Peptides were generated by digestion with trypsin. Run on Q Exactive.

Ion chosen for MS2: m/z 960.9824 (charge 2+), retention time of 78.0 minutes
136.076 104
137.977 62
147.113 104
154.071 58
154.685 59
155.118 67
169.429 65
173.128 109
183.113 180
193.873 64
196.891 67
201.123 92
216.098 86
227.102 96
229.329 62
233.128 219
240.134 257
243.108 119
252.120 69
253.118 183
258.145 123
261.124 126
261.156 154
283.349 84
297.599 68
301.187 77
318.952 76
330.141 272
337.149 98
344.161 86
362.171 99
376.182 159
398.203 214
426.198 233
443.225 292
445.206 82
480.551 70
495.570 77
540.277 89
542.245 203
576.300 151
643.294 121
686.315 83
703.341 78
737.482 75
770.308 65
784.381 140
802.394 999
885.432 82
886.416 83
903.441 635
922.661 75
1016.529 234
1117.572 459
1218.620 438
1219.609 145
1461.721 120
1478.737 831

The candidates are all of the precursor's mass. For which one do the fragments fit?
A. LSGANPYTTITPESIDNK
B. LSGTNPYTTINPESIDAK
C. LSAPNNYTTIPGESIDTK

Candidate A, LSGANPYTTITPESIDNK.

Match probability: 99%
Annotation: 802.394 [y7] | 1478.737 [y13] | 903.441 [y8] | 1117.572 [y10] | 1218.620 [y11] | 443.225 [b5] | 330.141 [int. SGAN] | 240.134 [b3-H2O] | 1016.529 [y9] | 426.198 [b5-NH3] | 233.128 [int. PY-CO] | 542.245 [int. PESID] | 183.113 [b2-H2O] | 376.182 [y3] | 261.156 [y2] | 576.300 [y5] | 784.381 [y7-H2O] | 261.124 [int. PY] | 258.145 [b3] | 1461.721 [y13-NH3] | 243.108 [int. GAN] | 173.128 [a2] | 147.113 [y1] | 136.076 [imm. Y] | 362.171 [int. PYT] | 227.102 [int. PE] | 201.123 [b2] | 540.277 [b6] | 216.098 [int. SGA] | 344.161 [int. PYT-H2O] | 886.416 [y8-NH3] | 686.315 [b7-NH3] | 885.432 [y8-H2O] | 703.341 [b7]